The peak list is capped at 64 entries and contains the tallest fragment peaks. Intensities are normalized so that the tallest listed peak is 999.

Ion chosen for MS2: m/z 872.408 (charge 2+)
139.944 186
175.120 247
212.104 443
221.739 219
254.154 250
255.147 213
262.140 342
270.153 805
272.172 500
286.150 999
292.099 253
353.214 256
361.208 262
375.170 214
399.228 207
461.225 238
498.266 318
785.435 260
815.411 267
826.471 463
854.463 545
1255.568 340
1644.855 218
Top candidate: NPNYWDKDNVHVDK
Probability correct: 90%
Mods: none; Theoretical neutral mass: 1742.8012 Da; From protein: Oligopeptide-binding protein AliA (aliA, P35592)
What each peak is: 262.14: y2 | 361.21: y3 | 498.27: y4 | 212.10: b2

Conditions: Species in the dataset: Streptococcus pneumoniae TIGR4 and Streptococcus pneumoniae D39. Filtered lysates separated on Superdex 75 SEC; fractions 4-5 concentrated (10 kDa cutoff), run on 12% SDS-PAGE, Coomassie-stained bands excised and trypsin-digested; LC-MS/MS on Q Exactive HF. Peptides were produced with trypsin as the protease. The peptides were measured on Q Exactive HF.